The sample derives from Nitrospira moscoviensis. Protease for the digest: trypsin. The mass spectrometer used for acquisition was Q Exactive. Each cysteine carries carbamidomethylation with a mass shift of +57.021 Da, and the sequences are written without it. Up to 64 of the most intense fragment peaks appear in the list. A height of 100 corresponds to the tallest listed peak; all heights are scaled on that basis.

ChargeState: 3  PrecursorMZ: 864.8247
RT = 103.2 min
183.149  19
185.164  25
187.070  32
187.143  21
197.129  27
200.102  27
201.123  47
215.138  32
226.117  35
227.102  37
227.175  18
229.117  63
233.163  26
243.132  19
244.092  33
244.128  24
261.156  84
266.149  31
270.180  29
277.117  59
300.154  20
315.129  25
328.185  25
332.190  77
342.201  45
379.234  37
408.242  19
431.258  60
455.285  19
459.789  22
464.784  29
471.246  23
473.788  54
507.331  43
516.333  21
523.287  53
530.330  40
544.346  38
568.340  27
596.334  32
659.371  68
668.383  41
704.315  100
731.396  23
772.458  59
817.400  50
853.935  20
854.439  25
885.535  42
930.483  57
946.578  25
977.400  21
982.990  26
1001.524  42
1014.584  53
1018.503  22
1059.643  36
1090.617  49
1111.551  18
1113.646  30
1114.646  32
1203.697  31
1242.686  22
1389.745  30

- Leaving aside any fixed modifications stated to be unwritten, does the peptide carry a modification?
  None to report.

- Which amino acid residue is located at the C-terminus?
  K, lysine.

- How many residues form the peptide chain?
  The peptide is 25 residues long.

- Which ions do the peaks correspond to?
  261.156 = y2; 332.190 = y3; 431.258 = y4; 544.346 = y5; 659.371 = y6; 772.458 = y7; 885.535 = y8; 1014.584 = y9; 1113.646 = y10; 1242.686 = y11; 1389.745 = y12; 523.287 = b6; 1090.617 = b12; 1203.697 = b13; 244.128 = y2-NH3; 731.396 = b8-NH3; 226.117 = internal PGA; 266.149 = internal PPA; 328.185 = internal DIV; 342.201 = internal VEL; 379.234 = internal PPAI; 455.285 = internal VELL; 471.246 = internal EVEL; 1114.646 = y10 M+1

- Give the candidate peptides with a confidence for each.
  GSPPAIKPGATLIFEVELLDIVANK
Conf.: confident, 99%